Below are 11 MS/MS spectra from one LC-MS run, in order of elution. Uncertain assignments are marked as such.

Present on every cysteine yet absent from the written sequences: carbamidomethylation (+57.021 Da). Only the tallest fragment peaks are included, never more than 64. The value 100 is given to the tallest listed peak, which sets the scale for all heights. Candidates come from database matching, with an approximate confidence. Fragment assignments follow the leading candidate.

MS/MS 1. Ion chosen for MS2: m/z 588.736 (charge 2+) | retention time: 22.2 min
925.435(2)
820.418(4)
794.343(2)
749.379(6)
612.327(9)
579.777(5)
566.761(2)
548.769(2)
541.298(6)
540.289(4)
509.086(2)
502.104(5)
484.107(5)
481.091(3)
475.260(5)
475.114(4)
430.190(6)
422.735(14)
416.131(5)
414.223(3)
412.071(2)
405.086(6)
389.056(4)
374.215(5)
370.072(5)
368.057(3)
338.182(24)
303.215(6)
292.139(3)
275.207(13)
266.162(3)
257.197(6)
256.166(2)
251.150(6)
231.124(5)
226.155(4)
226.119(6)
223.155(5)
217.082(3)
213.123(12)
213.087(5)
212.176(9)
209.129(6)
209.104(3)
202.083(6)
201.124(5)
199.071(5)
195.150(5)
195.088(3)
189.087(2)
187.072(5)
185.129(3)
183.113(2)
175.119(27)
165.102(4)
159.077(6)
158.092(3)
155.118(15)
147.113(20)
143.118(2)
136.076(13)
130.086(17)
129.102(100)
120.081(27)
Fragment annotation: -
Likeliest peptide: unassigned
Precursor neutral mass: 1175.457 Da

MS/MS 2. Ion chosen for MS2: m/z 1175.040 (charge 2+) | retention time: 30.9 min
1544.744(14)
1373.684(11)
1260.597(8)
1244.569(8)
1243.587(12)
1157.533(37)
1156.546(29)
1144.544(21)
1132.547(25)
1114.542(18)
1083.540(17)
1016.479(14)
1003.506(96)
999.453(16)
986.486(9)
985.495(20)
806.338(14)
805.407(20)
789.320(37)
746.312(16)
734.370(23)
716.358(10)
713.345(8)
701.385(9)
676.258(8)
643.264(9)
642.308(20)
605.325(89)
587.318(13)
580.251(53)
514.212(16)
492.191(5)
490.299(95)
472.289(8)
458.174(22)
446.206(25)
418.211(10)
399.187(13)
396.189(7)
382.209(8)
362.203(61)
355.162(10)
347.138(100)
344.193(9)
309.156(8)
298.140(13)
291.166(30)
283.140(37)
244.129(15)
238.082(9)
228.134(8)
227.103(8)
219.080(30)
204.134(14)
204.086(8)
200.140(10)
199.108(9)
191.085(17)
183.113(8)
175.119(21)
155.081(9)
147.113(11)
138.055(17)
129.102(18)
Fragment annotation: -
Likeliest peptide: unidentified
Precursor neutral mass: 2348.065 Da

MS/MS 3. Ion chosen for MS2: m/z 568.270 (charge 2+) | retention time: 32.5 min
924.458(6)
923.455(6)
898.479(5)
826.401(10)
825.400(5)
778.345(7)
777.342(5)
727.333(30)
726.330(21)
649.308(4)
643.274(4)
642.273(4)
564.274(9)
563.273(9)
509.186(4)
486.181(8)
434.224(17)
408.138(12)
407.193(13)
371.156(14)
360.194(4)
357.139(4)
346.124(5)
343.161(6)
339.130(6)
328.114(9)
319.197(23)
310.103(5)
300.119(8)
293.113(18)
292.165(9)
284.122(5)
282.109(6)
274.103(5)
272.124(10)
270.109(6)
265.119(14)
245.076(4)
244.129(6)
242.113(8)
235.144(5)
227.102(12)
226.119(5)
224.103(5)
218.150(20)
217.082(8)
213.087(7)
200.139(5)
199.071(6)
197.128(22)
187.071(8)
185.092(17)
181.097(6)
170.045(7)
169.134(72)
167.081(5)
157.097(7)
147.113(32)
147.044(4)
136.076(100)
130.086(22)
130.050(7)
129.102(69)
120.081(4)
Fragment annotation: -
Likeliest peptide: unidentified
Precursor neutral mass: 1134.525 Da
A peptide near this m/z would explain some peaks: YKDPSGEPVYEDTAK, charge 3, m/z 566.93; its peaks: 147.113 is y1 | 218.150 is y2 | 292.165 is b2 | 319.197 is y3 | 407.193 is b3 | 434.224 is y4 | 726.330 is y6 | 777.342 is b7 | 825.400 is y7

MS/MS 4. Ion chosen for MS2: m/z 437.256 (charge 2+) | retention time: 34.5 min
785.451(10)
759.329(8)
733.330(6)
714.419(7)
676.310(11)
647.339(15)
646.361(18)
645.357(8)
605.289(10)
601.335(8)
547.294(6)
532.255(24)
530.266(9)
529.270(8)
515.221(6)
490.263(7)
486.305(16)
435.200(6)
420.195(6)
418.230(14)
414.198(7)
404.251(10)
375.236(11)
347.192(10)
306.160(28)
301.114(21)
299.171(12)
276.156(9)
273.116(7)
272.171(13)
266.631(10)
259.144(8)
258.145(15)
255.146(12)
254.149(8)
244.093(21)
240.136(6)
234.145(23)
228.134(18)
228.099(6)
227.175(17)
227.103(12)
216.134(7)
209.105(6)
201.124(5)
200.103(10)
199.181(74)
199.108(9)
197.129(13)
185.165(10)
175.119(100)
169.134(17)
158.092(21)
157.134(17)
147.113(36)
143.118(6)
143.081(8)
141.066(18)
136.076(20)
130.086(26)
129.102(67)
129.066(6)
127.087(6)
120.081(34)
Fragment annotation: 199.181 is a2 | 129.102 is y1-18 | 147.113 is y1 | 130.086 is y1-17 | 234.145 is y2 | 301.114 is NEG internal | 227.175 is b2 | 258.145 is y5-18^2 | 647.339 is y6 | 404.251 is y4 | 414.198 is LNEG internal | 216.134 is y2-18
Likeliest peptide: LLNEGISK, probability 50%
Precursor neutral mass: 872.497 Da

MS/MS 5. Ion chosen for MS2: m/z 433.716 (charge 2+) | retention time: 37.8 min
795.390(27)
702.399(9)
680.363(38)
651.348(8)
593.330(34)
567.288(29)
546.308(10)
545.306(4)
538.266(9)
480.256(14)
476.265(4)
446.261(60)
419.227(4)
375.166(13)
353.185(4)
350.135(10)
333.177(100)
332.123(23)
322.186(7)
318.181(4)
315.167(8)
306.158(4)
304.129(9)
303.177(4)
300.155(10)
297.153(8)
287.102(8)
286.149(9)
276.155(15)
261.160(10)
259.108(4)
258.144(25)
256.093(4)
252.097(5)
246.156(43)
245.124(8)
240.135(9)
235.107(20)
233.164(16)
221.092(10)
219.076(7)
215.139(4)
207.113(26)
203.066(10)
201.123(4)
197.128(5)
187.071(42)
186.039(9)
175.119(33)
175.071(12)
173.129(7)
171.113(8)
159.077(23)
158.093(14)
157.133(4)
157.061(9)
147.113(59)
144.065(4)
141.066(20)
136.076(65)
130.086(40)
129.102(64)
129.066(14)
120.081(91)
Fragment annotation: -
Likeliest peptide: no peptide assigned
Precursor neutral mass: 865.417 Da

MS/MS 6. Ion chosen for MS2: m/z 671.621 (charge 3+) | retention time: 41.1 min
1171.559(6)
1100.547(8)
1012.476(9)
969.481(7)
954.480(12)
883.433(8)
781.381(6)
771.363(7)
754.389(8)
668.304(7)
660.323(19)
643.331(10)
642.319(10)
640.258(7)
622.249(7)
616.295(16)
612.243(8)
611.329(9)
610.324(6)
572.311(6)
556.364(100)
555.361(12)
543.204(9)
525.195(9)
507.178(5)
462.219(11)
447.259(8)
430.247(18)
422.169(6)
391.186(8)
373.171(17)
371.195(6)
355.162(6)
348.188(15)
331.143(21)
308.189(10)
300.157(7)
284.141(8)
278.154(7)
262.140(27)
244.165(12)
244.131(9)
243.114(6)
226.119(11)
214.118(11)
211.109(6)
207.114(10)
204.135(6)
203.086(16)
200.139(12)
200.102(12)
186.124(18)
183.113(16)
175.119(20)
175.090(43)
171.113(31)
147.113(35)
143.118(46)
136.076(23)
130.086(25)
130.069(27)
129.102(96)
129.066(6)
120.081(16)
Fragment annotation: -
Likeliest peptide: no peptide assigned
Precursor neutral mass: 2011.841 Da

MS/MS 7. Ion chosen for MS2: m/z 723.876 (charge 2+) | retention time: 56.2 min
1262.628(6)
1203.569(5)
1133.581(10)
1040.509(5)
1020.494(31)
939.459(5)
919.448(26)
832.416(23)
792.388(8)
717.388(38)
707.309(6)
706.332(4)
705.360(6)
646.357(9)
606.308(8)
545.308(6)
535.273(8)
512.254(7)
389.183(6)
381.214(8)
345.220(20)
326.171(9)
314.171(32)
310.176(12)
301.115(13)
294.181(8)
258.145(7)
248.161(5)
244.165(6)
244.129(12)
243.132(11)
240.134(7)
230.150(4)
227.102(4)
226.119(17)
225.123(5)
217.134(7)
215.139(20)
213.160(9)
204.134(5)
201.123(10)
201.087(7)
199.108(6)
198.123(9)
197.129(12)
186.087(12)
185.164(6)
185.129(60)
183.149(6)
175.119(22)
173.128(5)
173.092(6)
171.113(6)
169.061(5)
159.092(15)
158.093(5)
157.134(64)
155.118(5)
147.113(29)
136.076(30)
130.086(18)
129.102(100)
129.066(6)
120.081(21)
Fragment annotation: -
Likeliest peptide: unidentified
Precursor neutral mass: 1445.737 Da

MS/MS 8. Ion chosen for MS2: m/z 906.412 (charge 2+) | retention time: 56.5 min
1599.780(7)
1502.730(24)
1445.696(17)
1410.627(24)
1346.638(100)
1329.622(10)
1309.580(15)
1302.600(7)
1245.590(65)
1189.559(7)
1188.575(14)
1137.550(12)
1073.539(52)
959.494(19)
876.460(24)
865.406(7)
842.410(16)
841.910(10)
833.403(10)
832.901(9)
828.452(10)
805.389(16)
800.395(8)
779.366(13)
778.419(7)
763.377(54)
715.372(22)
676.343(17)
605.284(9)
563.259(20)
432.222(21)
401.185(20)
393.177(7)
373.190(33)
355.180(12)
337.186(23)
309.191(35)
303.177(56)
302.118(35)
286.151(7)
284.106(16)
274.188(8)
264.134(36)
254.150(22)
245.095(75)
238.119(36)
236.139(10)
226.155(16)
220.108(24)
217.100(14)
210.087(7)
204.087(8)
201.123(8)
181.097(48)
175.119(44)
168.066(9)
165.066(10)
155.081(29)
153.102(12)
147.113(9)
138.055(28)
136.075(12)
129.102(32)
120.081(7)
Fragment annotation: -
Likeliest peptide: unidentified
Precursor neutral mass: 1810.809 Da

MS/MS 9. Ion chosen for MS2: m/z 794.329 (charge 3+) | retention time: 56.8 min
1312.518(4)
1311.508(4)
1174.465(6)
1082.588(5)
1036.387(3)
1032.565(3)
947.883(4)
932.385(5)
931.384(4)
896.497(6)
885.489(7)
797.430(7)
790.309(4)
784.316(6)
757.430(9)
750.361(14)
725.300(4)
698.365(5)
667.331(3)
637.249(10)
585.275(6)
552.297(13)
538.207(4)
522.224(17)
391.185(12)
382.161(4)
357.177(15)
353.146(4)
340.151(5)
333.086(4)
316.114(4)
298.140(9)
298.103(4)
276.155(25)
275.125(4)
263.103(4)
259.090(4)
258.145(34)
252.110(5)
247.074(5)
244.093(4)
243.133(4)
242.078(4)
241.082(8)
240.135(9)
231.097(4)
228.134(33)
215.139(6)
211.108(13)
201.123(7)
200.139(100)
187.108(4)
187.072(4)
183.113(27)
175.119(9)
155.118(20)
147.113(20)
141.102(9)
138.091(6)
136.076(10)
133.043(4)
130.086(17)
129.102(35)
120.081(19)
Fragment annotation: -
Likeliest peptide: unidentified
Precursor neutral mass: 2379.965 Da
A peptide near this m/z would explain some peaks: NLEEGMGAEHHNEFFDMDEK, charge 3, m/z 793.66; its peaks: 147.113 is y1 | 228.134 is b2 | 276.155 is y2 | 357.177 is b3 | 391.185 is y3 | 522.224 is y4 | 637.249 is y5 | 784.316 is y6 | 931.384 is b9 | 1174.465 is y9

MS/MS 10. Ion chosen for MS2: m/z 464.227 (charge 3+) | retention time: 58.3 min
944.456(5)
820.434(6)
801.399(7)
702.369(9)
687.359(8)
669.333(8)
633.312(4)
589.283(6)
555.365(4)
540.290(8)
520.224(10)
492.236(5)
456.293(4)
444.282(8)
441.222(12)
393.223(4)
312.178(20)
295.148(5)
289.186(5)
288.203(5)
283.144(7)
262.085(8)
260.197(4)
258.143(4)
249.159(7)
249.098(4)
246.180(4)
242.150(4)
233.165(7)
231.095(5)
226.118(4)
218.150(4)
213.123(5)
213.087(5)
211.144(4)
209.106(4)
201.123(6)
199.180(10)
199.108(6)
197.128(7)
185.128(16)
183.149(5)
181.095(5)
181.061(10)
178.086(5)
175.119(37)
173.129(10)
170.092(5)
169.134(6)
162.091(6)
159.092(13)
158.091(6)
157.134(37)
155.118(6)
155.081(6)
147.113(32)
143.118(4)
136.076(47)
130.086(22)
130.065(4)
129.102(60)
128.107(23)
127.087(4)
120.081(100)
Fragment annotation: -
Likeliest peptide: none found
Precursor neutral mass: 1389.659 Da

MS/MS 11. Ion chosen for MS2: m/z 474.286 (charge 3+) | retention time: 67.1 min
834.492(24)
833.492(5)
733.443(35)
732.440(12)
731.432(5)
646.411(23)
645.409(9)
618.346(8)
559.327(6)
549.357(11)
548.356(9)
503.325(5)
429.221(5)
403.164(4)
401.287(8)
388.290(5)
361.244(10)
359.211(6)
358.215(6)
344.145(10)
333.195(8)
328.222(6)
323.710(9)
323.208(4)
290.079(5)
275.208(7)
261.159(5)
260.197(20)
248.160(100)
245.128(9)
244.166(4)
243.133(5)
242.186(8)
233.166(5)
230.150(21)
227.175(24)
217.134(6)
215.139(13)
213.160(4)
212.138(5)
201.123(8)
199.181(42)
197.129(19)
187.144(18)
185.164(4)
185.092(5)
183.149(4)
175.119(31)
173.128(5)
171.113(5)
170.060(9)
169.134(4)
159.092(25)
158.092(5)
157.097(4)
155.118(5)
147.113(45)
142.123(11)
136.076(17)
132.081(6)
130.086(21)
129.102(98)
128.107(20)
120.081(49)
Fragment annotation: 129.102 is y1-18 | 120.081 is F immonium | 147.113 is y1 | 130.086 is y1-17 | 618.346 is y5 | 275.208 is y2 | 559.327 is b5-18 | 359.211 is b3-18 | 731.432 is y6 | 388.290 is y3
Likeliest peptide: KFTLSIIDDLKK, probability 90%
Formula: C66H113N15O19
Intensity explained: 27%
Taxon: Treponema denticola
Precursor neutral mass: 1419.836 Da
Residues whose order the peaks leave open: K1-I6

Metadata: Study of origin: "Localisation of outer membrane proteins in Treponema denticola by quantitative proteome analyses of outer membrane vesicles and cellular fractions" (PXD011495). The sample under study is from Treponema denticola ATCC 35405. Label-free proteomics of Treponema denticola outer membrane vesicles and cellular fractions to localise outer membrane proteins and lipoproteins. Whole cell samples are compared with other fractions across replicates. Recorded for this sample: strain: ATCC 35405. Proteins were subjected to digestion with trypsin. The measurements were made on Q Exactive.